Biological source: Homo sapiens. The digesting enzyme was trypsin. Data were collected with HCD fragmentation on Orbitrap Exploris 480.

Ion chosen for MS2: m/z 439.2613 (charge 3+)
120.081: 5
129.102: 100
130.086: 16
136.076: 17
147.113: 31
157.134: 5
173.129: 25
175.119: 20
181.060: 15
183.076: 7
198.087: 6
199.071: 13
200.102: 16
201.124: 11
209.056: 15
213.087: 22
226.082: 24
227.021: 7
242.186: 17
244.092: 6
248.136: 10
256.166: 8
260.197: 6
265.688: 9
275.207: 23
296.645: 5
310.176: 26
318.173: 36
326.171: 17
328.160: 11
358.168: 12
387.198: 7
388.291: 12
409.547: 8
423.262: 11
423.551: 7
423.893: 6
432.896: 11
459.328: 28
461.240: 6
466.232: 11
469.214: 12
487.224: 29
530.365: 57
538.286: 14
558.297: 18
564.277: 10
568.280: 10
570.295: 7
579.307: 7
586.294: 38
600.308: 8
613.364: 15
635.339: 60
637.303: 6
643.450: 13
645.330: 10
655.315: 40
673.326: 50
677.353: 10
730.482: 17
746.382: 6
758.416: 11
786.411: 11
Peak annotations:
129.102 y1-H2O
130.086 y1-NH3
147.113 y1
256.166 int(LAA)
265.688 y5^2+
275.207 y2
328.160 b6-H2O^2+
388.291 y3
459.328 y4
469.214 b4-H2O
487.224 b4
530.365 y5
558.297 a5
568.280 b5-H2O
586.294 b5
643.450 y6
645.330 a6
655.315 b6-H2O
673.326 b6
730.482 y7
758.416 a7
786.411 b7
Putative peptide: [+57.0215]-ERSGVSLAALKK - about even, 45%; E[+57.0215]RSGVSLAALKK - less likely, 15%
The peaks do not settle the modification site.
Neutral mass: 1314.762 Da